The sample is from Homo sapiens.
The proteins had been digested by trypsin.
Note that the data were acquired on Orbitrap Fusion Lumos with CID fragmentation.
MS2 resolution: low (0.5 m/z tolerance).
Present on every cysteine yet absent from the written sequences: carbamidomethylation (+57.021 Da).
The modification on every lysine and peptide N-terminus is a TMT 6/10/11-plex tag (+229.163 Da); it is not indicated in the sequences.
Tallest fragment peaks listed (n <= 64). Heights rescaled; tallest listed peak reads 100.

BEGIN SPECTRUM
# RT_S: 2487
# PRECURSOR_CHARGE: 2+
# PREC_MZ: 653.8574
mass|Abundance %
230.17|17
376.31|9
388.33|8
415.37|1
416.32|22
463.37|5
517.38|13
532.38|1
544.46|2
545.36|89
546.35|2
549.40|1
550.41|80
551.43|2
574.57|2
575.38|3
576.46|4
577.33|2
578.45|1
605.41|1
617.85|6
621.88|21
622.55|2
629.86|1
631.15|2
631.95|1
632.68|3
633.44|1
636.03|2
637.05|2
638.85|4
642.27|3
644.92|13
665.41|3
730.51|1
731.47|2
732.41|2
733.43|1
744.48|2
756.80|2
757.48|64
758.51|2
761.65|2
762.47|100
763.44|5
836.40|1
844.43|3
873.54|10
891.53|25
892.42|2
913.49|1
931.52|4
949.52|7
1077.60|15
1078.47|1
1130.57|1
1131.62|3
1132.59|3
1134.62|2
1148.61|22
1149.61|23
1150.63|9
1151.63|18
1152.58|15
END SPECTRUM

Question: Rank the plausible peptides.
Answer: WEPDSSK, probability 99%

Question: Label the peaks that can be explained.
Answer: y1 at 376.31 | a1 at 388.33 | b1 at 416.32 | y2 at 463.37 | a2 at 517.38 | b2 at 545.36 | b2 isotope at 546.35 | y3 at 550.41 | y3 isotope at 551.43 | b3 at 642.27 | precursor-H2O^2 at 644.92 | y4 at 665.41 | y5-H2O at 744.48 | b4 at 757.48 | b4 isotope at 758.51 | y5 at 762.47 | y5 isotope at 763.44 | b5 at 844.43 | y6-H2O at 873.54 | y6 at 891.53 | y6 isotope at 892.42 | b6-H2O at 913.49 | b6 at 931.52

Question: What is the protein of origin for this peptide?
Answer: Kinetochore-associated protein 1 (KNTC1, P50748), residues 233 to 239.